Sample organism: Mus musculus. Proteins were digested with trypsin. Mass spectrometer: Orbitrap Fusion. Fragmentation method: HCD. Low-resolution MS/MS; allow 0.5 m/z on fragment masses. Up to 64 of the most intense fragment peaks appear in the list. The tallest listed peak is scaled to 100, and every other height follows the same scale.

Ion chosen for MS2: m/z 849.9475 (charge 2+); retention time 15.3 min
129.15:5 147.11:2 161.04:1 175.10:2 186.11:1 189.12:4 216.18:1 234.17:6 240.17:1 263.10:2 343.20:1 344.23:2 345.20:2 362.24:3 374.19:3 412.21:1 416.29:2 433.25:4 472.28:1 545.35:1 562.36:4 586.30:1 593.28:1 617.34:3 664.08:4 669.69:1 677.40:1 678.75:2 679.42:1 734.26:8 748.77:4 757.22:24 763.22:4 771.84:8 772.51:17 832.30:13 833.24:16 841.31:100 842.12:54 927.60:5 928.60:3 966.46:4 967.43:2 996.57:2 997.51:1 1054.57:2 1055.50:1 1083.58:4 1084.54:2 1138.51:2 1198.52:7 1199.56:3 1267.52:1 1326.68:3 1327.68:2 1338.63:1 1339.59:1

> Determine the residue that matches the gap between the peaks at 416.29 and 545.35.
The spacing of 129.06 matches glutamate (E), whose residue mass is 129.04.

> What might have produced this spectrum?
  ADRENADIIREQIR, high

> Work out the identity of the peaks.
175.10 (y1+) | 416.29 (y3+) | 545.35 (y4+) | 757.22 (y12++) | 772.51 (b7+) | 841.31 (prec-H2O++) | 927.60 (y7+) | 928.60 (y7+ isotope)

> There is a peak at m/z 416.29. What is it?
Assignment for m/z 416.29: y3+, i.e. the last 3 residues (QIR), charge 1+.

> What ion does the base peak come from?
m/z 841.31 is prec-H2O++: the whole peptide after loss of water.

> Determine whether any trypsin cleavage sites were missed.
Missed sites: 2, after R3 and R10.

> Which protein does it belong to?
ATPase family AAA domain-containing protein 3A (Atad3a, Q925I1), residues 198 to 211.